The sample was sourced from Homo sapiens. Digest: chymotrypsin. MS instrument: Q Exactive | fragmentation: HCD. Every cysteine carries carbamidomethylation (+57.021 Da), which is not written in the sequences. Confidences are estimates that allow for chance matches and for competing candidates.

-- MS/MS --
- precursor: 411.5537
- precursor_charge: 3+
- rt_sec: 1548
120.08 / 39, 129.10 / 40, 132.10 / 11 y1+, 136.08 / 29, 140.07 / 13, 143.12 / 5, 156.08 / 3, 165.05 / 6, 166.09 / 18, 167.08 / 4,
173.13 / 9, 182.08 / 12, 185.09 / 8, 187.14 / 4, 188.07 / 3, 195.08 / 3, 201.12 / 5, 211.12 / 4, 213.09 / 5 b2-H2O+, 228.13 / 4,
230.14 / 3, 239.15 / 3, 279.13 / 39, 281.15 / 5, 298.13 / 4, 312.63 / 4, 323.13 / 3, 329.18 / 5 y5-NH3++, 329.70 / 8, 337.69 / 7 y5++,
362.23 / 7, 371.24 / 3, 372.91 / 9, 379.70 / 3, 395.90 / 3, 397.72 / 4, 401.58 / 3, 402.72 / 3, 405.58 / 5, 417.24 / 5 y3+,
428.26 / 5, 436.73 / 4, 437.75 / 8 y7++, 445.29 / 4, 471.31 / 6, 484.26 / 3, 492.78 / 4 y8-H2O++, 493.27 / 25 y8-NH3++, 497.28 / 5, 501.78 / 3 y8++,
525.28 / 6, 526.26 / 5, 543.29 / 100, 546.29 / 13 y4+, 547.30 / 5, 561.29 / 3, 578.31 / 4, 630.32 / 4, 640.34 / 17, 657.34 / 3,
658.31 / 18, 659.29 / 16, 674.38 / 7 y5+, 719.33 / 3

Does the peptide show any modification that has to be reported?
No modifications to list.

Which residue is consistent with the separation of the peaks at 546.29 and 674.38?
Delta = 128.09; match: lysine (K) (residue mass 128.09).

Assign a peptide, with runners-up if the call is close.
ETQSLKEERL - 0.99